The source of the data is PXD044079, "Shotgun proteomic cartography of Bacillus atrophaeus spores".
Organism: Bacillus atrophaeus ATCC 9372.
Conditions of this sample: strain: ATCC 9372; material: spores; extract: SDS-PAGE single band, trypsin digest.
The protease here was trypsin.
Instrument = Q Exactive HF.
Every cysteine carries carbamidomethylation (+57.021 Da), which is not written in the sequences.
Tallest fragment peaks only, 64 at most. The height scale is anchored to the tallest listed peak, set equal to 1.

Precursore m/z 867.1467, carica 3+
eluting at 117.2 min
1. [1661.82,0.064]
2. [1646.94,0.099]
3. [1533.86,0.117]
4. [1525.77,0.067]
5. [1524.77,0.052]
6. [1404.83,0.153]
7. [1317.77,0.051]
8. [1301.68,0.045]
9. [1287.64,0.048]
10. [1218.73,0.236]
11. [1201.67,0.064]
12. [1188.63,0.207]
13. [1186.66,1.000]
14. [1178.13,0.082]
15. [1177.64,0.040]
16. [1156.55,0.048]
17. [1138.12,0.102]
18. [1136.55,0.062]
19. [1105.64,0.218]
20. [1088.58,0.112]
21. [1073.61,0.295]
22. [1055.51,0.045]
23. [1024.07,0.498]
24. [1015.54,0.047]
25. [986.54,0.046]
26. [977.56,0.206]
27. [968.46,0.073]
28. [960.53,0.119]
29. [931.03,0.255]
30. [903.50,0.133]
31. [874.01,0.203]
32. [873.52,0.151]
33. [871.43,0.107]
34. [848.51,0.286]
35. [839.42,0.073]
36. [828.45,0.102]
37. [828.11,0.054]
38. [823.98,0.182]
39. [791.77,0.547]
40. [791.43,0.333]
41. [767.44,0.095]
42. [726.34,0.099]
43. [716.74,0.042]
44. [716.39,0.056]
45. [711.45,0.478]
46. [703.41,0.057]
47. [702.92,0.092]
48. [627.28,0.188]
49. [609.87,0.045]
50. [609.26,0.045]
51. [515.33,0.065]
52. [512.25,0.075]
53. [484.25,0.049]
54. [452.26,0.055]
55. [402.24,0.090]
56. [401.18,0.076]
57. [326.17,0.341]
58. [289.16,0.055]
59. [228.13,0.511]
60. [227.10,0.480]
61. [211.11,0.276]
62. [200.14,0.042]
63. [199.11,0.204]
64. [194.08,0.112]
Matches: {"VQPEVWDVLESVIKEHPVLLNR": "99%"}
Elemental formula: C119H191N31O34; Matched intensity: 80%; Bonds covered: 17 of 21; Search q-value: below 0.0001; Residues the ladder does not order: V1-Q2, S11-V12, P17-V18, N21-R22
Peaks accounted for:
1186.66  y20(2+)
791.77  y20(3+)+i
228.13  b2
1024.07  y17(2+)
227.10  PE internal
711.45  y6
326.17  PEV internal
791.43  y20(3+)
1073.61  y18(2+)
848.51  y7
211.11  b2-17
931.03  y16(2+)
1218.73  y10
1105.64  y9
977.56  y8
199.11  PE-28 internal
627.28  PEVWD internal
823.98  y14(2+)
1404.83  y12
873.52  y15(2+)
960.53  y8-17
1533.86  y13
1138.12  y19(2+)
1646.94  y14
726.34  PEVWDV internal
767.44  y13(2+)
702.92  y12(2+)
402.24  y3
1178.13  y20-17(2+)
401.18  VWD internal
512.25  PEVW internal
515.33  y4
289.16  y2
1015.54  y17-17(2+)
609.87  y10(2+)
200.14  a2
1177.64  y20-18(2+)